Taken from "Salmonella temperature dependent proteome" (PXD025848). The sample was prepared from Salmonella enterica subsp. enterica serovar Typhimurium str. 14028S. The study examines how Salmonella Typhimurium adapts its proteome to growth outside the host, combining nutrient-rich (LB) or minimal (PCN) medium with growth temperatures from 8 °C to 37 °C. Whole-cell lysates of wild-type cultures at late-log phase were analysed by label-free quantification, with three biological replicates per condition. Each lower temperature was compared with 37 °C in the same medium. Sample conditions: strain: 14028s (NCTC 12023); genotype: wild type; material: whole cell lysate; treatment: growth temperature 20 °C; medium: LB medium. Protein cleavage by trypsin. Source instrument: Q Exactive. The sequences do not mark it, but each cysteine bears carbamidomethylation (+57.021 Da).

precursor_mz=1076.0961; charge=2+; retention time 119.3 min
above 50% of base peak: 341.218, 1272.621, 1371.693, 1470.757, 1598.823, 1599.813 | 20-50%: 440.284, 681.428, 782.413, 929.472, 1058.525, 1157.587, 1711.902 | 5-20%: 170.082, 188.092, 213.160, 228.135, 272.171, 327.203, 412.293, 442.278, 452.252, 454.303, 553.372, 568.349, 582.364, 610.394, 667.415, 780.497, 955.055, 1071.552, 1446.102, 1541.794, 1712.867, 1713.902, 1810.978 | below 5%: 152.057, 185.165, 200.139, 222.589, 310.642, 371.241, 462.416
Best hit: IVQVIGAVVDVEFPQDAVPR, probability 99%
Chemical formula: C98H159N25O29 | Intensity explained: 88% | Bonds covered: 15 of 19 | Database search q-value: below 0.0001 | Precursor neutral mass: 2150.178 Da
Annotated peaks: a2+ (185.165); VQ-CO internal (200.139); b2+ (213.160); VQ internal (228.135); y2+ (272.171); VQV internal (327.203); b3+ (341.218); y3+ (371.241); a4+ (412.293); b4+ (440.284); y4+ (442.278); b5+ (553.372); b6+ (610.394); b7+ (681.428); b8+ (780.497); y7+ (782.413); y8+ (929.472); y9+ (1058.525); y10+ (1157.587); y11+ (1272.621); y12+ (1371.693); y13+ (1470.757); y14+ (1541.794); y15+ (1598.823); y15+ 13C (1599.813); y16+ (1711.902); y17+ (1810.978)